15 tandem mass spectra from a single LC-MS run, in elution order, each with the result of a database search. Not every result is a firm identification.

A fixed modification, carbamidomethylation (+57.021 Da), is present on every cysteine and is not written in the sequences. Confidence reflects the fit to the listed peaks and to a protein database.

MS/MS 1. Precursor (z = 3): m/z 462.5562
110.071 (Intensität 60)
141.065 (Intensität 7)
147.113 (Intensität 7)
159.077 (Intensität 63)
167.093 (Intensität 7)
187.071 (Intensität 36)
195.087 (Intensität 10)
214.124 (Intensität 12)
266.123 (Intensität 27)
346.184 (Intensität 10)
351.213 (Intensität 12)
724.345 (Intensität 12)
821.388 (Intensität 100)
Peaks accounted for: {"346.18": "y4", "724.35": "y8", "821.39": "y9 +P", "187.07": "b2 +DA", "159.08": "a2", "167.09": "internal GH-28", "195.09": "internal GH", "266.12": "internal AGH", "110.07": "imm. H"}
Proposed sequence: DALAGHPGGTYGGGR
Match confidence: 90%
Also possible: none
Error: -1.2 ppm
Protein: DUF1684 domain-containing protein (MLI01_21750, A0A4Y4BA43)

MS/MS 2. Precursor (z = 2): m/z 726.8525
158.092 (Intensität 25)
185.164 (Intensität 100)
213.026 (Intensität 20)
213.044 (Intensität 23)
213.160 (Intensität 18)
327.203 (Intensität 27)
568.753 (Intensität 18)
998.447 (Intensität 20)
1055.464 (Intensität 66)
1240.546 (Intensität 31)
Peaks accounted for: {"998.45": "y8", "1055.46": "y9 +G", "1240.55": "y11 +NA", "213.16": "b2 +LV", "327.20": "b3 +N", "185.16": "a2"}
Proposed sequence: LVNAGTNNEEYTK
Match confidence: 90%
Also possible: none
Error: +0.8 ppm

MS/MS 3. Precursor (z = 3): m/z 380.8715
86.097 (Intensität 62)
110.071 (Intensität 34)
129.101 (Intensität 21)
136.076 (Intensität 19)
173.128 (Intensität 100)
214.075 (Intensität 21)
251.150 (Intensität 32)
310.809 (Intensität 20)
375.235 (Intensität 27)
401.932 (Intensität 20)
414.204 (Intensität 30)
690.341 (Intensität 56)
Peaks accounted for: {"375.24": "y3 +ISR", "690.34": "y6 +EAD", "414.20": "y7(2+) +H", "173.13": "a2", "251.15": "internal LH", "86.10": "imm. L/I", "110.07": "imm. H"}
Proposed sequence: TVLHEADISR
Match confidence: 90%
Also possible: none
Error: -0.7 ppm
Protein: Bifunctional pyr operon transcriptional regulator/uracil phosphoribosyltransferase PyrR (pyrR, A0ACD4BB53)

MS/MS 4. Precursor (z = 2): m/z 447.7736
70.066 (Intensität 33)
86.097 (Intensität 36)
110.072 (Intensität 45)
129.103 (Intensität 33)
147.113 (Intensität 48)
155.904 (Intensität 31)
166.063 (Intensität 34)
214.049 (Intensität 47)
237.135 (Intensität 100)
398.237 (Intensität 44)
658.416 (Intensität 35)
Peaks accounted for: {"147.11": "y1 +K", "658.42": "y6", "398.24": "y7(2+) +H", "237.14": "b2 +VH", "129.10": "y1-18", "70.07": "imm. P", "86.10": "imm. L/I", "110.07": "imm. H"}
Proposed sequence: VHITSPIK
Match confidence: 90%
Also possible: none
Error: -0.9 ppm
Protein: 50S ribosomal protein L9 (rplI, A0ACD4B6M7)

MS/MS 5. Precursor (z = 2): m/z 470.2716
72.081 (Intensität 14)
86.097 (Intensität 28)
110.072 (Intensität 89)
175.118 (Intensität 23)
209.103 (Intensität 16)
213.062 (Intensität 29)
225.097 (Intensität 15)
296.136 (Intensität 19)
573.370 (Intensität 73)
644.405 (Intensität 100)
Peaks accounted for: {"175.12": "y1 +R", "644.41": "y6", "296.14": "b3 +GHT", "72.08": "imm. V", "86.10": "imm. L/I", "110.07": "imm. H"}
Proposed sequence: GHTVVSIAR
Match confidence: 70%
Also possible: none

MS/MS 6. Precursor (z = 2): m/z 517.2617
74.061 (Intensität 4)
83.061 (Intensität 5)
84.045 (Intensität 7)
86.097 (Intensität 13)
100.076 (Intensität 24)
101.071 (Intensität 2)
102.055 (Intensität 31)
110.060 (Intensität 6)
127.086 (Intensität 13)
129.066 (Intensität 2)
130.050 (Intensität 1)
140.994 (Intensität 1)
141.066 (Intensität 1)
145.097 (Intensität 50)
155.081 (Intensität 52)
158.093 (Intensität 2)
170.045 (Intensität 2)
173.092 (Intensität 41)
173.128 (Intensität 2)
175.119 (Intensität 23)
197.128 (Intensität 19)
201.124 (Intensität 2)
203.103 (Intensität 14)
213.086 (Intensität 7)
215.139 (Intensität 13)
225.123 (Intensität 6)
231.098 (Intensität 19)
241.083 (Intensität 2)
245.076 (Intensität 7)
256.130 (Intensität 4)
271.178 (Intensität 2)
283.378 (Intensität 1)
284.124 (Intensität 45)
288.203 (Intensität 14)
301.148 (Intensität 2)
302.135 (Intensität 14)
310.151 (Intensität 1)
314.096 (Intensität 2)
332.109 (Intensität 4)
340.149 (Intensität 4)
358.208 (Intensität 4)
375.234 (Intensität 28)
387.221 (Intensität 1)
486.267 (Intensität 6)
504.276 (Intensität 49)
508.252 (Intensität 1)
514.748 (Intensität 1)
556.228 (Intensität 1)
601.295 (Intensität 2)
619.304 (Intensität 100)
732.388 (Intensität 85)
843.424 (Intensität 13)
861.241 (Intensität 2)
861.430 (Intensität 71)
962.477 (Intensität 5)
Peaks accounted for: {"175.12": "y1 +R", "288.20": "y2 +I", "375.23": "y3 +S", "504.28": "y4 +E", "619.30": "y5 +D", "732.39": "y6 +I", "861.43": "y7 +E", "962.48": "y8 +T", "173.09": "b2 +AT", "302.14": "b3 +E", "158.09": "y1-17", "271.18": "y2-17", "358.21": "y3-17", "486.27": "y4-18", "601.30": "y5-18", "301.15": "y5-18(2+)", "843.42": "y7-18", "155.08": "b2-18", "284.12": "b3-18", "145.10": "a2", "508.25": "p-18(2+)", "173.13": "internal SI-28", "201.12": "internal SI", "203.10": "internal TE-28", "213.09": "internal TE-18", "231.10": "internal TE", "245.08": "internal DE", "314.10": "internal DES-18", "332.11": "internal DES", "74.06": "imm. T", "84.05": "imm. E-18", "86.10": "imm. L/I", "102.06": "imm. E"}
Proposed sequence: ATEIDESIR
Match confidence: 99%
Also possible: none
Error: +0.1 ppm
Protein: 30S ribosomal protein S13 (rpsM, A0ACD4B4K8)

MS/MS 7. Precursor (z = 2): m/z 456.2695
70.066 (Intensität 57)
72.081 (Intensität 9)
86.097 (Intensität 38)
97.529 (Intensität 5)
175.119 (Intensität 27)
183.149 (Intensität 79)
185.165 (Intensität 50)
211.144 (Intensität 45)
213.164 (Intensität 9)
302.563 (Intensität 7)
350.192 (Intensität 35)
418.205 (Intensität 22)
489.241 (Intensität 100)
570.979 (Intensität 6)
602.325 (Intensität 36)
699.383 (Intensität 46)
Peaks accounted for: {"175.12": "y1 +R", "418.21": "y4 +GAD", "489.24": "y5 +A", "602.33": "y6 +L", "699.38": "y7 +P", "350.19": "y7(2+)", "185.17": "a2", "183.15": "internal PL-28", "211.14": "internal PL", "70.07": "imm. P", "72.08": "imm. V", "86.10": "imm. L/I"}
Proposed sequence: LVPLAGADR
Match confidence: 99%
Also possible: none
Error: +0.9 ppm

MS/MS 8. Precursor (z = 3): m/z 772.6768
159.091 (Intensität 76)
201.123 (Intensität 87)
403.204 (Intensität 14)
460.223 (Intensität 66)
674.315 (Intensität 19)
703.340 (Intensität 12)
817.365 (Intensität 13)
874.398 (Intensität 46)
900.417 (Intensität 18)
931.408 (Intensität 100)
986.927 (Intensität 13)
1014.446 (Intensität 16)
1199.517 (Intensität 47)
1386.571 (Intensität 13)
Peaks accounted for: {"403.20": "y5", "460.22": "y6 +G", "703.34": "y8 +GW", "817.37": "y10 +GG", "874.40": "y11 +G", "931.41": "y12 +G", "986.93": "y21(2+)", "674.32": "b6", "1014.45": "b9 +PQD", "1199.52": "b11 +QG", "201.12": "a2", "159.09": "imm. W"}
Proposed sequence: DIDSSRPQDQGWGGGGGWGGGGGR
Match confidence: 90%
Also possible: none
Error: +0.9 ppm
Protein: Uncharacterized protein (NMQ05_11275, A0ACD4B225)

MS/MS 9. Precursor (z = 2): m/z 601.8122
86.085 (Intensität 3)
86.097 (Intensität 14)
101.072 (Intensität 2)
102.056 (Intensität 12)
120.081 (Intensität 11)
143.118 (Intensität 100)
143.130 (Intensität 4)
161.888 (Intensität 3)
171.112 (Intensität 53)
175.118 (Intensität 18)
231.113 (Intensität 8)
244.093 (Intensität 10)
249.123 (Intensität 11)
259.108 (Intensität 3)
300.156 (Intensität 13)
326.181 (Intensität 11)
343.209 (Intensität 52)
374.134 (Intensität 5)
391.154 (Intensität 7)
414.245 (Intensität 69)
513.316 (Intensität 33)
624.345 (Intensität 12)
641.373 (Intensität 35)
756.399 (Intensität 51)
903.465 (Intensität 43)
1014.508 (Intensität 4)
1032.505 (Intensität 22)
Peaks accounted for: {"175.12": "y1 +R", "343.21": "y3 +PA", "414.25": "y4 +A", "513.32": "y5 +V", "641.37": "y6 +Q", "756.40": "y7 +D", "903.47": "y8 +F", "1032.51": "y9 +E", "171.11": "b2 +GL", "300.16": "b3 +E", "326.18": "y3-17", "624.35": "y6-17", "1014.51": "y9-18", "143.12": "a2", "244.09": "internal DQ", "86.10": "imm. L/I", "101.07": "imm. Q", "102.06": "imm. E", "120.08": "imm. F"}
Proposed sequence: GLEFDQVAPAR
Match confidence: 99%
Also possible: none
Error: +0.6 ppm

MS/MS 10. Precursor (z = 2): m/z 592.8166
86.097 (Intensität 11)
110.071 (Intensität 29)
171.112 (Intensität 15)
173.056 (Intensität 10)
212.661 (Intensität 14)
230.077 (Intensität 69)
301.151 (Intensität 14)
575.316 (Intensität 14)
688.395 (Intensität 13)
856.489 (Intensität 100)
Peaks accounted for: {"575.32": "y5", "688.40": "y6 +L", "856.49": "y8 +PA", "173.06": "b2 +DG", "230.08": "b3 +G", "86.10": "imm. L/I"}
Proposed sequence: DGGVPALAEVTR
Match confidence: 90%
Also possible: none
Error: -0.9 ppm
Protein: Tryptophan synthase alpha chain (trpA, A0AAJ5VEB7)

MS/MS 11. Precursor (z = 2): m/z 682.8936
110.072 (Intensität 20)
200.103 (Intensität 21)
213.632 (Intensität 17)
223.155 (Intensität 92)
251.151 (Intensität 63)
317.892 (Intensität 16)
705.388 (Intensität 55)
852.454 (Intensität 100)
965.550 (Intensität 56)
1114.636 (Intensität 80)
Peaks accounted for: {"1114.64": "y10", "251.15": "b2 +HL", "223.16": "a2", "110.07": "imm. H"}
Proposed sequence: HLPVETISVELK
Match confidence: 60%
Also possible: none

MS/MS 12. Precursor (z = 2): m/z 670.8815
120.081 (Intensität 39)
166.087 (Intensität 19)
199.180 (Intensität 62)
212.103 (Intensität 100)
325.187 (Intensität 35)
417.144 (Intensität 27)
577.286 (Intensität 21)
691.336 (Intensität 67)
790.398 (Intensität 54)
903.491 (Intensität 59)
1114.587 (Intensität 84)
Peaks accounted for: {"577.29": "y5", "691.34": "y6 +N", "790.40": "y7 +V", "903.49": "y8 +L", "1114.59": "y10 +PN", "199.18": "a2", "212.10": "internal PN", "325.19": "internal IPN"}
Proposed sequence: IIPNLVNVSSER
Match confidence: 90%
Also possible: none
Error: +1.9 ppm

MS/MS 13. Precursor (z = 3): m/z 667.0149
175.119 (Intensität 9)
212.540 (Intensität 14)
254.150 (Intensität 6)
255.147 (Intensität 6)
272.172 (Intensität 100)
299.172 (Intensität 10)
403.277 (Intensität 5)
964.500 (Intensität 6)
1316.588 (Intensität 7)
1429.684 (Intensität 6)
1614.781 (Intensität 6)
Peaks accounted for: {"175.12": "y1 +R", "272.17": "y2 +P", "299.17": "b3 +IGQ", "255.15": "y2-17"}
Proposed sequence: IGQIADFERDGSLLPDPR
Match confidence: 60%
Also possible: none

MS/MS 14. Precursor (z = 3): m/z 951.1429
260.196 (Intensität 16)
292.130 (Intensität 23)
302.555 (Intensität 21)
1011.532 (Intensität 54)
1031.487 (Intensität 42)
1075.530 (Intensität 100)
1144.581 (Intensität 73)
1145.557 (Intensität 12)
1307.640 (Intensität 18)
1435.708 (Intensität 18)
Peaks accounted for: {"260.20": "y2 +IK", "1075.53": "y9", "1031.49": "b9", "1144.58": "b10 +I", "1307.64": "b11 +Y", "1435.71": "b12 +Q", "1011.53": "y9-64", "292.13": "internal YQ"}
Proposed sequence: KSTLEVEDEIYQIEVPM[Oxidation]EDVVEIK
Match confidence: 90%
Also possible: none
Error: -1.0 ppm
Protein: Transcription termination/antitermination protein NusG (nusG, A0AAJ5SHC6)

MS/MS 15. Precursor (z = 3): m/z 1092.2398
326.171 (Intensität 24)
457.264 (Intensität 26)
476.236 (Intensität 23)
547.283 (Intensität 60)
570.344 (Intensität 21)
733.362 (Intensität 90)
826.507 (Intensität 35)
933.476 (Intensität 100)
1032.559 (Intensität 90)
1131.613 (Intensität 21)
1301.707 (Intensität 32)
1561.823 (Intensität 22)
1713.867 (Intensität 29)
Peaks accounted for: {"547.28": "y6", "733.36": "y7 +W", "933.48": "y9 +SI", "1131.61": "y11 +VV", "1713.87": "y16", "457.26": "b4", "570.34": "b5 +L", "826.51": "b7 +KQ", "1301.71": "b11", "1561.82": "b13 +PY", "326.17": "b3-18"}
Proposed sequence: LTELLKQPQYSPYPVEEQVVSIWAGTNGK
Match confidence: 90%
Also possible: none
Error: +1.7 ppm

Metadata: The sample under study is from Microbacterium sp. Shotgun proteomics of the bacterium Microbacterium sp. Viu2A exposed to 10 µM uranyl nitrate versus an unexposed control. Cells were sampled 30 min, 4 h and 24 h after exposure, and proteins were identified against a database derived from the strain's complete genome. Experimental condition: strain: Viu2A. Digestion protease: trypsin. The mass spectrometer was Q Exactive HF.